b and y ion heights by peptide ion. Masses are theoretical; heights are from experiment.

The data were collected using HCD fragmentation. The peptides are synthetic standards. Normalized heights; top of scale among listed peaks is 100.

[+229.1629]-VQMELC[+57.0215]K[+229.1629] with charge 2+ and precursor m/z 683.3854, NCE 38
329.239 100 b1
376.276 73 y1
457.297 77 b2
536.306 61 y2
588.338 33 b3
649.390 51 y3
717.380 71 b4
778.433 32 y4
830.464 29 b5
909.474 32 y5
990.495 13 b6
1037.532 41 y6

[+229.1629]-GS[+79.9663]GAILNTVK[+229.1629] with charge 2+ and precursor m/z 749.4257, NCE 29
287.192 21 b1
376.276 100 y1
454.190 33 b2
475.344 23 y2
511.211 6 b3
576.392 25 y3
582.249 23 b4
690.435 47 y4
695.333 39 b5
803.519 49 y5
808.417 21 b6
916.603 24 y6
922.460 6 b7
987.640 6 y7
1044.661 52 y8
1122.576 9 b9
1211.660 5 y9

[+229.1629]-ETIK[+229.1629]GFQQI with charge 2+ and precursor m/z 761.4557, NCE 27
260.160 5 y2
359.213 19 b1
388.219 3 y3
460.260 7 b2
465.805 24 b4++
494.316 4 b5++
567.850 19 b6++
573.345 11 b3
592.309 2 y5
631.879 63 b7++
695.908 100 b8++
930.602 5 b4
949.567 8 y6
1062.651 4 y7
1134.692 5 b6
1163.699 9 y8
1262.751 5 b7

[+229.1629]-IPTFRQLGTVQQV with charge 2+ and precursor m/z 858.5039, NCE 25
246.145 4 y2
343.254 100 b1
374.203 5 y3
473.272 2 y4
543.337 1 b7++
622.372 2 b9++
631.341 2 y6
671.906 4 b10++
687.380 11 y12++
735.935 20 b11++
744.425 2 y7
799.964 39 b12++
844.524 2 b5
872.484 1 y8
972.583 1 b6
1028.585 1 y9
1085.667 4 b7
1243.736 1 b9
1342.804 4 b10
1373.754 63 y12
1470.863 3 b11

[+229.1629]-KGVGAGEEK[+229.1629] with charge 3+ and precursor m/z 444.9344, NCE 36
286.192 3 b4++
376.276 99 y1
410.224 2 y6++
415.287 57 b2
505.318 100 y2
514.355 25 b3
571.377 43 b4
634.361 22 y3
642.414 17 b5
691.382 53 y4
699.435 10 b6
762.419 3 y5
819.441 9 y6
828.478 2 b7

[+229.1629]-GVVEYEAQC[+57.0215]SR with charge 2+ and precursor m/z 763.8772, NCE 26
175.119 27 y1
262.151 10 y2
287.192 18 b1
386.260 62 b2
485.328 34 b3
550.240 10 y4
614.371 67 b4
621.277 79 y5
750.320 14 y6
777.434 24 b5
906.477 100 b6
913.383 54 y7
977.514 26 b7
1042.426 39 y8
1105.573 37 b8
1141.494 61 y9
1240.563 14 y10
1265.603 12 b9
1352.635 17 b10

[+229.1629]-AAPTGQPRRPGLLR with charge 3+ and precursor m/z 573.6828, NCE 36
175.119 100 y1
288.203 5 y2
301.207 30 b1
356.235 5 y6++
372.244 35 b2
482.812 10 y8++
504.793 20 b8++
555.361 45 y5
570.345 15 b4
575.352 5 y10++
582.844 15 b9++
627.366 20 b5
674.402 20 y12++
709.921 20 y13++
711.462 10 y6
716.423 20 b12++
755.425 20 b6
772.965 75 b13++

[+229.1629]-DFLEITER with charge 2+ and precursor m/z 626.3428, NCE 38
175.119 100 y1
304.162 6 y2
345.197 37 b1
405.209 7 y3
492.266 27 b2
518.293 28 y4
605.350 33 b3
647.336 8 y5
734.392 88 b4
760.420 10 y6
847.476 27 b5
907.488 34 y7
948.524 11 b6
1077.567 12 b7

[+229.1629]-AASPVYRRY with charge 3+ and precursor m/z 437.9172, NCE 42
247.645 2 y3++
301.207 24 b1
338.182 8 y2
372.244 47 b2
427.238 2 y6++
459.276 100 b3
470.754 2 y7++
487.785 3 b7++
494.283 3 y3
506.272 4 y8++
655.398 4 b5
657.347 3 y4
853.468 3 y6
1011.537 2 y8

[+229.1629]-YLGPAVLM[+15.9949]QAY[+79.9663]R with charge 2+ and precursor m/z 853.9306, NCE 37
175.119 26 y1
393.234 100 b1
418.149 6 y2
489.186 6 y3
506.318 52 b2
563.339 37 b3
617.244 4 y4
660.392 2 b4
731.429 30 b5
830.497 33 b6
877.364 3 y6
943.581 21 b7
1090.617 3 b8
1144.522 2 y9
1201.544 5 y10
1314.628 3 y11

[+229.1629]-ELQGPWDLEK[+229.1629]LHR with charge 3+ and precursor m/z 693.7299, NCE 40
175.119 100 y1
312.178 16 y2
359.213 72 b1
391.764 13 y4++
425.262 12 y3
472.297 40 b2
512.827 70 y6++
570.340 11 y7++
600.355 52 b3
657.377 52 b4
711.906 9 y9++
740.417 33 y10++
754.430 4 b5
782.520 8 y4
827.964 15 b10++
860.988 12 y12++
884.506 14 b11++
911.562 9 y5
940.509 5 b6
953.035 17 b12++
1024.646 14 y6
1055.536 42 b7
1139.673 16 y7
1168.620 10 b8
1297.663 11 b9
1325.753 5 y8
1422.806 5 y9
1479.827 11 y10

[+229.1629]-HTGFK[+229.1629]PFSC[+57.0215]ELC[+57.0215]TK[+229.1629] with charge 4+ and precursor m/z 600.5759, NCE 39
234.642 1 b2++
239.165 1 y2++
263.153 2 b3++
319.181 6 y3++
336.687 2 b4++
343.880 14 b5+++
367.229 10 b1
376.231 2 b6+++
376.276 34 y1
425.253 5 b7+++
454.264 4 b8+++
468.277 3 b2
477.323 58 y2
515.316 100 b5++
525.298 4 b3
550.622 3 b10+++
563.842 2 b6++
637.354 68 y3
672.367 8 b4
680.893 12 b8++
750.438 12 y4
760.908 10 b9++
825.429 34 b10++
879.481 2 y5
881.971 4 b11++
1029.625 1 b5

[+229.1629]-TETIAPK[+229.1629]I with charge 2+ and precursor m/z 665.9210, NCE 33
331.218 18 b1
460.260 36 b2
489.360 2 y2
561.308 34 b3
586.413 100 y3
600.374 37 b7++
657.450 64 y4
674.392 46 b4
745.429 73 b5
770.534 14 y5
871.581 17 y6
1000.624 15 y7

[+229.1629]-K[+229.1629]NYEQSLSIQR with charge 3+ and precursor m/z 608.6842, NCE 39
175.119 89 y1
294.218 17 b1++
303.178 13 y2
351.239 28 b2++
416.262 9 y3
432.771 26 b3++
497.292 67 b4++
503.294 24 y4
561.321 61 b5++
587.428 4 b1
604.837 100 b6++
616.378 15 y5
661.379 39 b7++
701.471 2 b2
703.410 28 y6
704.895 70 b8++
761.438 4 b9++
825.467 22 b10++
831.468 28 y7
960.511 13 y8
993.577 2 b4
1123.574 7 y9
1237.617 9 y10